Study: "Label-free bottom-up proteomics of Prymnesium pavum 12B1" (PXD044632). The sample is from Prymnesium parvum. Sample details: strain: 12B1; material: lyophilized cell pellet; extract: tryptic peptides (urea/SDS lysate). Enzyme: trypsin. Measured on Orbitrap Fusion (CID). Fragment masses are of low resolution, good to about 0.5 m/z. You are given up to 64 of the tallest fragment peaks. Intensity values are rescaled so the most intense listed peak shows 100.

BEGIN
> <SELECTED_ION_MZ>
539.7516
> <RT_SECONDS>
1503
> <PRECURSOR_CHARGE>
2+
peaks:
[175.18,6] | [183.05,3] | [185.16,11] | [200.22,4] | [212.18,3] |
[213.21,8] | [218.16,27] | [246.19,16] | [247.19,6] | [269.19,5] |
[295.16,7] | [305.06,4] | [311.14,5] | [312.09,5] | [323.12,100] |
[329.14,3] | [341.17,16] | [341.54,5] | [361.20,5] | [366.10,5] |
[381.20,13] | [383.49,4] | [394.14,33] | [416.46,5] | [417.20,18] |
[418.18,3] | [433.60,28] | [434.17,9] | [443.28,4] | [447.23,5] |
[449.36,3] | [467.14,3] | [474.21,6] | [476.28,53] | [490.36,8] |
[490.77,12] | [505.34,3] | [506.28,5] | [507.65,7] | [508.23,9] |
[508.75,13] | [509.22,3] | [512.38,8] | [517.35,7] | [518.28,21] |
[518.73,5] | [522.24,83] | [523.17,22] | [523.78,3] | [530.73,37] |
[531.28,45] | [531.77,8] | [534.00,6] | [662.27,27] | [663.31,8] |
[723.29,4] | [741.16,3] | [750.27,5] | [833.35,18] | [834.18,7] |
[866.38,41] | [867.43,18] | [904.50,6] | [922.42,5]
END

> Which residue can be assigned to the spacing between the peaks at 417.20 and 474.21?
A gap of 57.01 fits glycine (G), residue mass 57.02.

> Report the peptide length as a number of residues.
10 residues.

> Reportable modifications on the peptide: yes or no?
Yes, it carries oxidation on M4 and oxidation on M7.

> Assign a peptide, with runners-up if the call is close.
VLGM(+15.99)GPM(+15.99)DAR (99%)

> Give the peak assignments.
175.18 y1
246.19 y2
361.20 y3
508.23 y4
662.27 y6
866.38 y8
433.60 y8^2
213.21 b2
417.20 b4
474.21 b5
833.35 b8
904.50 b9
185.16 a2
530.73 prec-18^2
418.18 b4+i
663.31 y6+i
834.18 b8+i
867.43 y8+i

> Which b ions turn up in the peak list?
b2, b4, b5, b8 and b9.

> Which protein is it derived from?
Uncharacterized protein (AB1Y20_001520, A0AB34KDY1), residues 146 to 155.

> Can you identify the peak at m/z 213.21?
The ion b2 accounts for m/z 213.21: the first 2 residues (VL), charge 1+.